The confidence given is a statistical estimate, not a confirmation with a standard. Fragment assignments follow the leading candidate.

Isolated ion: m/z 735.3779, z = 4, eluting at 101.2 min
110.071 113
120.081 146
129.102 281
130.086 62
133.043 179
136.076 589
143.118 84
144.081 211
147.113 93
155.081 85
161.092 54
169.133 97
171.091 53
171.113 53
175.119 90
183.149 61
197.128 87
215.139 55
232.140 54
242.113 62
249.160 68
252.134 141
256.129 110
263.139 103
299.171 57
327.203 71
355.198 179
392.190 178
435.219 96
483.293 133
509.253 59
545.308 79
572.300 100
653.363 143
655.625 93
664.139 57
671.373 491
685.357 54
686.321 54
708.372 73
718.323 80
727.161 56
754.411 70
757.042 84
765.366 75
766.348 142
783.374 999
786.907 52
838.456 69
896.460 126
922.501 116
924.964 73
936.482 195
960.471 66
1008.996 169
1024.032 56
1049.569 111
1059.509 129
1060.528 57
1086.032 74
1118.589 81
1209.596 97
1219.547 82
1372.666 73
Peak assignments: y1 +K 147.113 | y4 +SNS 435.219 | y6 +NH 686.321 | y7 +P 783.374 | y7++ 392.190 | y8 +I 896.460 | y9 +Y 1059.509 | y10 +C[Carbamidomethyl] 1219.547 | y16++ 960.471 | y17++ +P 1008.996 | y19++ +PG 1086.032 | b6 572.300 | b7 +V 671.373 | b10 +PPG 922.501 | y1-H2O 129.102 | y1-NH3 130.086 | y7-H2O 765.366 | y7-NH3 766.348 | b3-H2O 299.171 | b7-H2O 653.363 | a2 161.092 | AV-CO internal 143.118 | PG internal 155.081 | VP-CO internal 169.133 | AV internal 171.113 | VP internal 197.128 | PPG internal 252.134 | PSA internal 256.129 | VY internal 263.139 | PSAV internal 355.198 | PPGPPV internal 545.308 | PPVYLD internal 685.357 | H immonium 110.071 | C(cam) immonium 133.043 | Y immonium 136.076
Match: TSKPSAVPPGPPVYLDLC[Carbamidomethyl]YIPNHSNSK
Confidence: 0.90
Formula: C132H204N34O40S | Monoisotopic mass: 2937.4695 Da | Precursor mass error: +4.4 ppm | Bond coverage: 12 of 26 | Protein match: Microtubule associated protein 1B (MAP1B, A0A3Q1MTY6) | Location: 2339-2365 | Organism: Bos taurus

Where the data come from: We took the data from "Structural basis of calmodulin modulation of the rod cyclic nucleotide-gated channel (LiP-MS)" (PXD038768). The sample material stems from Bos taurus. Sample details: material: rod outer segment membranes. The protein sample was treated with trypsin for digestion. Instrument and fragmentation method: Orbitrap Exploris 480, HCD.